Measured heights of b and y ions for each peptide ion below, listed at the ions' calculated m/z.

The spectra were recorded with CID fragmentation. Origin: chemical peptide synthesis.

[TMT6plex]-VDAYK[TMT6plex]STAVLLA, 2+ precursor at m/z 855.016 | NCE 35
- 329.239 (10) [b1]
- 444.266 (70) [b2]
- 515.303 (10) [b3]
- 561.832 (20) [b6++]
- 597.868 (10) [y9++]
- 612.355 (80) [b7++]
- 647.874 (380) [b8++]
- 678.366 (10) [b4]
- 697.408 (629) [b9++]
- 753.950 (999) [b10++]
- 810.492 (859) [b11++]
- 1031.666 (10) [y8]
- 1035.624 (10) [b5]
- 1194.729 (10) [y9]
- 1265.767 (50) [y10]
- 1294.741 (10) [b8]
- 1380.794 (20) [y11]
- 1393.809 (20) [b9]

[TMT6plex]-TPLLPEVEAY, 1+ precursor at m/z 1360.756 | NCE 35
- 541.355 (280) [b3]
- 610.272 (30) [y5]
- 654.439 (999) [b4]
- 707.325 (210) [y6]
- 751.492 (20) [b5]
- 820.409 (130) [y7]
- 880.534 (310) [b6]
- 933.493 (70) [y8]
- 979.603 (360) [b7]
- 1030.546 (390) [y9]
- 1108.645 (599) [b8]
- 1179.682 (579) [b9]

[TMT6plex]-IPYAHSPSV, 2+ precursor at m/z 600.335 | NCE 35
- 205.118 (50) [y2]
- 302.171 (440) [y3]
- 343.254 (210) [b1]
- 389.203 (190) [y4]
- 406.237 (240) [b5++]
- 440.307 (80) [b2]
- 449.753 (739) [b6++]
- 498.279 (130) [b7++]
- 526.262 (60) [y5]
- 541.795 (220) [b8++]
- 603.370 (50) [b3]
- 674.407 (300) [b4]
- 811.466 (420) [b5]
- 857.415 (150) [y8]
- 898.498 (999) [b6]

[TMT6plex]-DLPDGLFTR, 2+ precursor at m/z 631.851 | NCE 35
- 345.197 (250) [b1]
- 423.235 (10) [y3]
- 458.281 (160) [b2]
- 459.756 (10) [y8++]
- 555.334 (10) [b3]
- 593.341 (999) [y5]
- 670.361 (799) [b4]
- 708.367 (20) [y6]
- 727.382 (50) [b5]
- 805.420 (210) [y7]
- 840.466 (140) [b6]
- 918.504 (170) [y8]
- 987.535 (70) [b7]
- 1088.583 (40) [b8]

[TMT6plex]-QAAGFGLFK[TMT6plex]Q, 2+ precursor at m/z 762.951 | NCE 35
- 358.229 (270) [b1]
- 429.266 (260) [b2]
- 500.303 (220) [b3]
- 504.334 (140) [y2]
- 557.324 (150) [b4]
- 651.403 (170) [y3]
- 689.916 (999) [b9++]
- 704.393 (200) [b5]
- 821.508 (270) [y5]
- 874.498 (150) [b7]
- 968.577 (120) [y6]
- 1021.567 (140) [b8]
- 1025.598 (320) [y7]
- 1096.635 (240) [y8]
- 1167.672 (260) [y9]